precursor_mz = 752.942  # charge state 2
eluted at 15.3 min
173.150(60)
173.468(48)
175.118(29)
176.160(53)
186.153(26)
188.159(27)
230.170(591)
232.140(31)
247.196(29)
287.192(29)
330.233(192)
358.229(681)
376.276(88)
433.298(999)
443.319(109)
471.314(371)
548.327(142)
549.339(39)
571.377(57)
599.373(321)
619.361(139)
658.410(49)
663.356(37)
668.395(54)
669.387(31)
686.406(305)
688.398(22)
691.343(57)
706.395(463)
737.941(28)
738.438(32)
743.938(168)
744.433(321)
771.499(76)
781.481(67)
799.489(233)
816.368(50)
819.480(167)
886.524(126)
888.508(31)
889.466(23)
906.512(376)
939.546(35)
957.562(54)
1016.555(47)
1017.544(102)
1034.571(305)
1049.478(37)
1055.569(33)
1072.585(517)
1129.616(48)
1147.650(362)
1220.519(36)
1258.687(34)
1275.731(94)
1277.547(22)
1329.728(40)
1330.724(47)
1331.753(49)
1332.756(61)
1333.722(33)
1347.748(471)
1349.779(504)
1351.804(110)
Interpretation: (tmt)-QIQSISADGK(tmt) (secure)
PTMs: a TMT 6/10/11-plex tag on the N-terminus and a TMT 6/10/11-plex tag on K10; Chemical formula: C59[13C]8H115N15[15N]2O21; Matched intensity: 78%; Cleavages seen: 9 of 9; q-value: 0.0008; Source protein: G8 domain-containing protein (CHLRE_06g279700v5, A0A2K3DPJ3); Organism: Chlamydomonas reinhardtii; Neutral mass: 1503.869 Da
Annotated peaks: 376.276 = y1; 433.298 = y2; 548.327 = y3; 619.361 = y4; 706.395 = y5; 819.480 = y6; 906.512 = y7; 1034.571 = y8; 1147.650 = y9; 358.229 = b1; 471.314 = b2; 599.373 = b3; 686.406 = b4; 799.489 = b5; 886.524 = b6; 957.562 = b7; 1072.585 = b8; 1129.616 = b9; 888.508 = y7-18; 1016.555 = y8-18; 1017.544 = y8-17; 668.395 = b4-18; 781.481 = b5-18; 939.546 = b7-18; 1055.569 = b8-17; 330.233 = a1; 443.319 = a2; 571.377 = a3; 658.410 = a4; 771.499 = a5; 743.938 = precursor-18^2; 744.433 = precursor-17^2; 230.170 = cleaved tag
Likely interfering peptide: (tmt)-GPC(cam)FPTC(cam)PEGR/2 at m/z 753.86, with 175.118 = y1; 232.140 = y2; 691.343 = b4; 816.368 = y7; 1049.478 = b7; 1220.519 = y10

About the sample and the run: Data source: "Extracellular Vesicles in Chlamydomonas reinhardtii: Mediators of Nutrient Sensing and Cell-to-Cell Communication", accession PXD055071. The specimen is from Chlamydomonas reinhardtii. Recorded for this sample: material: extracellular vesicles from culture medium. Enzyme: trypsin. Tandem mass spectra were obtained on Orbitrap Fusion by means of HCD fragmentation.